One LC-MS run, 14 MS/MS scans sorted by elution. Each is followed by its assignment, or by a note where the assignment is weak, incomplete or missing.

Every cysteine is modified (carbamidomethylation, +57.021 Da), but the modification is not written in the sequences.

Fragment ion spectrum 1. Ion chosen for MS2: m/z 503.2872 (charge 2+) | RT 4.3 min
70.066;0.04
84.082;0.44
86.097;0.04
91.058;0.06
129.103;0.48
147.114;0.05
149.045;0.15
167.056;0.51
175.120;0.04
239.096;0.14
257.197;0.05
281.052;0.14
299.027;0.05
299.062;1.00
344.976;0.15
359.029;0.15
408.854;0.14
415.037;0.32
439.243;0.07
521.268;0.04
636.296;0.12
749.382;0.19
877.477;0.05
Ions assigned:
immonium K-NH3	84.082
immonium L/I	86.097
y1	175.120
b2	257.197
y8++	439.243
y5	521.268
y6	636.296
y7	749.382
y8	877.477
Best candidate: KKIDTSTGR [0.90]
Monoisotopic mass: 1004.5615 Da
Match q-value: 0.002

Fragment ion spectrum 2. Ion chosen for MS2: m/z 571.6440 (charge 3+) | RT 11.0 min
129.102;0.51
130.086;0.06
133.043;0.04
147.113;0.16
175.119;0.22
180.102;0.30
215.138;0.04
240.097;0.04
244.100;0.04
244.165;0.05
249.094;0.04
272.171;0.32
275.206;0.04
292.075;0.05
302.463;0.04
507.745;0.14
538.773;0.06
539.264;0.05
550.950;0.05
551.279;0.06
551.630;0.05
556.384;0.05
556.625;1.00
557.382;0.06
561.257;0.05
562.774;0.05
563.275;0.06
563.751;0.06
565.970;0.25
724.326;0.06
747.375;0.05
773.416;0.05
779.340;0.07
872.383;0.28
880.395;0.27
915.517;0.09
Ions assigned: none
Best candidate: not identified

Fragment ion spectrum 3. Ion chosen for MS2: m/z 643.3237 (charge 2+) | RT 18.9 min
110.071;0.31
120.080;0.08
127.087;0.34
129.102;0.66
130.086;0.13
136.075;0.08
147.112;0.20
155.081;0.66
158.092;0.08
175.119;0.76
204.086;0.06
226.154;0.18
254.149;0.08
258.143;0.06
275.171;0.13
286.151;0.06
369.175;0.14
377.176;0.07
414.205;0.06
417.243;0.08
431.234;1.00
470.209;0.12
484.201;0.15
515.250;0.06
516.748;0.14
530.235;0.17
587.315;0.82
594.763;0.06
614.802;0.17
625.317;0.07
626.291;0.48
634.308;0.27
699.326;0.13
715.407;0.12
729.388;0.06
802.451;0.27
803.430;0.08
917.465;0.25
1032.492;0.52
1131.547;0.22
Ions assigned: none
Best candidate: unassigned

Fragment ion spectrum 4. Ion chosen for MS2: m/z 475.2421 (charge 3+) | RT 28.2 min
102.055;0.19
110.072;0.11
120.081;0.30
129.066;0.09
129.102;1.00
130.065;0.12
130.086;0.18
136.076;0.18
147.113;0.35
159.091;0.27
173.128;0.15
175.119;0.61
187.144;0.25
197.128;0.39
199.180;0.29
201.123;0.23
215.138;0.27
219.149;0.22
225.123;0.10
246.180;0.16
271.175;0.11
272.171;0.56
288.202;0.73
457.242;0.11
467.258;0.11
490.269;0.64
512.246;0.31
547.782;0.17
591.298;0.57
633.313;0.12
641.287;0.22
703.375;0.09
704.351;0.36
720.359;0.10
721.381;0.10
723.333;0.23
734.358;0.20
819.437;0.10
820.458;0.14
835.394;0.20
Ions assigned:
a1	102.055
immonium Y	136.076
y1	175.119
a2	215.138
b2-H2O	225.123
y7++	490.269
y8++	547.782
y9++	591.298
Best candidate: ELSDYRDEIKR [0.85]
Monoisotopic mass: 1422.7103 Da
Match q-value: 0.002

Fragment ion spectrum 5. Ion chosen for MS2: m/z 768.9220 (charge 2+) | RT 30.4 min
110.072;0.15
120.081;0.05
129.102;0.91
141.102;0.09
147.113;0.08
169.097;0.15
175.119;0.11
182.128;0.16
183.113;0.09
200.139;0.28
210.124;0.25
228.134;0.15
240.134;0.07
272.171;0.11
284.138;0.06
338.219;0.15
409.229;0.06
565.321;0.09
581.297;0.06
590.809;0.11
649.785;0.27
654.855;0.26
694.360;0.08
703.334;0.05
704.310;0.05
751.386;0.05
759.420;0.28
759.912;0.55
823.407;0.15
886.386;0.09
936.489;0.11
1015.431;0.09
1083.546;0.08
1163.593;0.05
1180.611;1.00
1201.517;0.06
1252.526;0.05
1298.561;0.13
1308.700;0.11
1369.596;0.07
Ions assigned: none
Best candidate: no peptide assigned
Several fragments fit a peptide of similar m/z: QVKPFIEEGVHPR (2+, m/z 768.42): y1 175.119, b2 228.134, y2 272.171, y3 409.229, y5 565.321, y6 694.360, y7 823.407, y8 936.489, y10 1180.611, y11 1308.700

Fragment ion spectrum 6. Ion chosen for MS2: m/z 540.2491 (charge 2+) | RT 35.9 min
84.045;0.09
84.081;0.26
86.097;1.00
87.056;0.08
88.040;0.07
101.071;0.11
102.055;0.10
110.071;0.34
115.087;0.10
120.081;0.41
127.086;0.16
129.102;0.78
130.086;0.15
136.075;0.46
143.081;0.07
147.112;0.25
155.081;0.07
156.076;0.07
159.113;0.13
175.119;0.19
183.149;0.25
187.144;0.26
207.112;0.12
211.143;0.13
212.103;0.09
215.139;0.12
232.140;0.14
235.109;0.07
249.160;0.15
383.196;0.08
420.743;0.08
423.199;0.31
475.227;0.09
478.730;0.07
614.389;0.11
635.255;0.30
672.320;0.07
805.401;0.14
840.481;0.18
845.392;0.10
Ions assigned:
immonium L/I	86.097
immonium D	88.040
immonium F	120.081
y1	175.119
a2	207.112
y2	232.140
b2	235.109
y8++	423.199
y5	475.227
y6	635.255
y8	845.392
Best candidate: FSPICGADGR [0.80]

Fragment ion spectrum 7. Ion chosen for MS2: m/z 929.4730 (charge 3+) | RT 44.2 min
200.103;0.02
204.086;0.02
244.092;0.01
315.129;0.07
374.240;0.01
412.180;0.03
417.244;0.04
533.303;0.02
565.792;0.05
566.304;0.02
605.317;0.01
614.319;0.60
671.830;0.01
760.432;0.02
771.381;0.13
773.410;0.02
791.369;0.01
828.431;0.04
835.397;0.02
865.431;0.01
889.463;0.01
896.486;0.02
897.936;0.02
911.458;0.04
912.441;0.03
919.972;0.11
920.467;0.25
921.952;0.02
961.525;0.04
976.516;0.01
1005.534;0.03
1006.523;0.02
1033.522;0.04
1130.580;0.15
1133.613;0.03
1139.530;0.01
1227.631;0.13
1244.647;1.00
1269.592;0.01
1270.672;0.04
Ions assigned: none
Best candidate: unknown

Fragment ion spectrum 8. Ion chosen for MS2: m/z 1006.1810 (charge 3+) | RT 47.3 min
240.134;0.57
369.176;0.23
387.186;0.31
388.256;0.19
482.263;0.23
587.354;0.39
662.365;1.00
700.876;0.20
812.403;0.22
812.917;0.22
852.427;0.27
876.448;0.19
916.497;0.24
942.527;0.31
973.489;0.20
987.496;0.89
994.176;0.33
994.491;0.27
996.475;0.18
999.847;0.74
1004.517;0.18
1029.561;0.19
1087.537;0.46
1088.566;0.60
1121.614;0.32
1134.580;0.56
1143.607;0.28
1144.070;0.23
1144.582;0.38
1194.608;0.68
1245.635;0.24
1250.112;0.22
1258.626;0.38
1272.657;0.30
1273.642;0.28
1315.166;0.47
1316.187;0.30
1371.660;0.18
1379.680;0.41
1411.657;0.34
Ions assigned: none
Best candidate: no confident match
Several fragments fit a peptide of similar m/z: EKELQTLNENLSSEKENNNTIAQQIK (3+, m/z 1005.85): b3 387.186, y3 388.256, y5 587.354, y10 1143.607, y11 1272.657

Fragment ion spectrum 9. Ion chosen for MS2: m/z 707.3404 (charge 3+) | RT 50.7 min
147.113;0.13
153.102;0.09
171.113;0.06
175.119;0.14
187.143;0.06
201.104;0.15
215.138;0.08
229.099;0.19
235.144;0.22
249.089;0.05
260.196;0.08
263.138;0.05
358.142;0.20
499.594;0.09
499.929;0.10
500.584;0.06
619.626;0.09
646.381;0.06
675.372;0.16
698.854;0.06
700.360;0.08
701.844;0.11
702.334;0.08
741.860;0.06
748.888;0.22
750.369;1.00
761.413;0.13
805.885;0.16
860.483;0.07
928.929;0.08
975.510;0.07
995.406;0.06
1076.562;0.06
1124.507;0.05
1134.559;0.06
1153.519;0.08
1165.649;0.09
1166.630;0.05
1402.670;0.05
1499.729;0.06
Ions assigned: none
Best candidate: unidentified
Several fragments fit a peptide of similar m/z: VYPMEPPNDTDVDETIKR (3+, m/z 707.01): y1 175.119, b2 263.138, y6 761.413, y7 860.483, y8 975.510, y9 1076.562, y13 1499.729

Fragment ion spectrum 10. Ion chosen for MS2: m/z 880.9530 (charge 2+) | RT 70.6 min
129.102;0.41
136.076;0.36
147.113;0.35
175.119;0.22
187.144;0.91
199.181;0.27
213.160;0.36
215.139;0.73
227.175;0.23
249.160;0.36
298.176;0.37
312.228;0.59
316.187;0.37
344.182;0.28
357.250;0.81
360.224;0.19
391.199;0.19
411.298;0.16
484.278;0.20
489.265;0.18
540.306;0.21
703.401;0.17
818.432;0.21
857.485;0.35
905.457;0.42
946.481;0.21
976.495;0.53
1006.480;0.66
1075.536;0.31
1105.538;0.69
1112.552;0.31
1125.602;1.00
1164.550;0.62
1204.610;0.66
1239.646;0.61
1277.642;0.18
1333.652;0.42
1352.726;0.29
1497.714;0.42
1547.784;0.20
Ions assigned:
y1	175.119
a2	199.181
b2	227.175
b4	484.278
y8	1006.480
y10	1164.550
y11	1277.642
Best candidate: IIEQLGTPAQEFMQR [0.90]
Monoisotopic mass: 1759.8927 Da
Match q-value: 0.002
Probably co-isolated: TITLEVEASDTIENVK (2+, m/z 881.46): y1 147.113, b2 215.139, b3 316.187, y3 360.224, y4 489.265, y6 703.401, y7 818.432, y8 905.457, y9 976.495, y10 1105.538, y11 1204.610, y12 1333.652, y14 1547.784

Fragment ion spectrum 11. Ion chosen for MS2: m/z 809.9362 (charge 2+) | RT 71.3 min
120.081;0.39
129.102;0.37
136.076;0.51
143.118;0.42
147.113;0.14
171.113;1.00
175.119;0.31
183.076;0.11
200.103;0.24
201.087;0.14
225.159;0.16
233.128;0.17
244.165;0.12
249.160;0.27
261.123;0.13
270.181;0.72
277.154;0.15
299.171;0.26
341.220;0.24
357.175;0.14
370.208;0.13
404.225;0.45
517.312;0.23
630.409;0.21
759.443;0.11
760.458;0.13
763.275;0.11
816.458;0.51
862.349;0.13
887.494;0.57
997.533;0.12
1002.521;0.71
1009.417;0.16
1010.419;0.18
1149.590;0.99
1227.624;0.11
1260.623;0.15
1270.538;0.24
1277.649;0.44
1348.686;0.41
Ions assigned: none
Best candidate: unidentified
Several fragments fit a peptide of similar m/z: AVVAQFDAGELITQR (2+, m/z 809.43): b2 171.113, y1 175.119, b3 270.181, b4 341.220, y3 404.225, y4 517.312, y7 816.458, y8 887.494, y9 1002.521, y10 1149.590, y11 1277.649, y12 1348.686

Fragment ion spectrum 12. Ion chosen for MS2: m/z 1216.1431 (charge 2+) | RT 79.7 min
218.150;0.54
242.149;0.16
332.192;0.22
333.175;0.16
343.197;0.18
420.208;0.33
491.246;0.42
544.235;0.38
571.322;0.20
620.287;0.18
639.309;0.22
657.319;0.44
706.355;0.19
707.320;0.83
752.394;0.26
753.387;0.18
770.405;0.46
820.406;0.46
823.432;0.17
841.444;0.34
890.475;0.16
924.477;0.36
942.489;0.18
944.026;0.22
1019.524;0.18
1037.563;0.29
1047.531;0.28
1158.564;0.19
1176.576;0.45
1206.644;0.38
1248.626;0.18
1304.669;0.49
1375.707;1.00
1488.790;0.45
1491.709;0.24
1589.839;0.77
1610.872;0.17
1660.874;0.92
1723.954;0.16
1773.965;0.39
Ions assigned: none
Best candidate: no reliable match
Several fragments fit a peptide of similar m/z: IQTIENELDQTQEALM[+15.9949]QVNAK (2+, m/z 1216.61): y2 218.150, b2 242.149, y3 332.192, b3 343.197, y6 706.355, y8 890.475, y9 1019.524, y11 1248.626, y13 1491.709

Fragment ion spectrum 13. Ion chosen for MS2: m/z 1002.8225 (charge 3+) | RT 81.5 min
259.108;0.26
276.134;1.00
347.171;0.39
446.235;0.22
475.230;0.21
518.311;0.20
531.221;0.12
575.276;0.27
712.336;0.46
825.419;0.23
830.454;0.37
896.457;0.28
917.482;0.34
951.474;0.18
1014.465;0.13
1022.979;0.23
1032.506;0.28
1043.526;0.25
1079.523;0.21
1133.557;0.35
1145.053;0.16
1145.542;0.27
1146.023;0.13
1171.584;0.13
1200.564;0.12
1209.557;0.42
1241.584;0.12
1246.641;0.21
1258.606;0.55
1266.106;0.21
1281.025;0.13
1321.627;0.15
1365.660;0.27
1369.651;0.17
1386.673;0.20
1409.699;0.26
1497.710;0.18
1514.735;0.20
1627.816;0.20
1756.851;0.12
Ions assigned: none
Best candidate: no confident match

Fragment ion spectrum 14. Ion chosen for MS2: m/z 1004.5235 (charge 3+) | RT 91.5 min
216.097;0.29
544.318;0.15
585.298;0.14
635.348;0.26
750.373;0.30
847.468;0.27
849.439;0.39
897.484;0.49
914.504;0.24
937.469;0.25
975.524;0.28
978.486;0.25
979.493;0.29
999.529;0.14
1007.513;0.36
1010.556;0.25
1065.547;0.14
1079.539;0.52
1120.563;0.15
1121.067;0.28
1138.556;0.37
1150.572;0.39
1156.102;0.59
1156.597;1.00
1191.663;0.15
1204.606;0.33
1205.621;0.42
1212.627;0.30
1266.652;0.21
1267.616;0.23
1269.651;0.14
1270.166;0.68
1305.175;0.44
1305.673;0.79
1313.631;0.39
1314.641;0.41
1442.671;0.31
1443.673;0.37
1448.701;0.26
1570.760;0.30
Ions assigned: none
Best candidate: no peptide assigned
Several fragments fit a peptide of similar m/z: LASQANIAQVLSELKEYATEVDVDFVR (3+, m/z 1003.52): b6 585.298, y5 635.348, y6 750.373, b9 897.484, y8 978.486, y9 1079.539, y10 1150.572, y11 1313.631, y12 1442.671

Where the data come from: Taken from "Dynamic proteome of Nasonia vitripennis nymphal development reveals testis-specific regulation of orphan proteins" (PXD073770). Material from Nasonia vitripennis was analysed. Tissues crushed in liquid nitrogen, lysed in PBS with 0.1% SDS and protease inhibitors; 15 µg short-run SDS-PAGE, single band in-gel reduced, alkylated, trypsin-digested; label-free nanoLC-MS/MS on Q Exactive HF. Enzyme: trypsin. These spectra were measured on Q Exactive HF.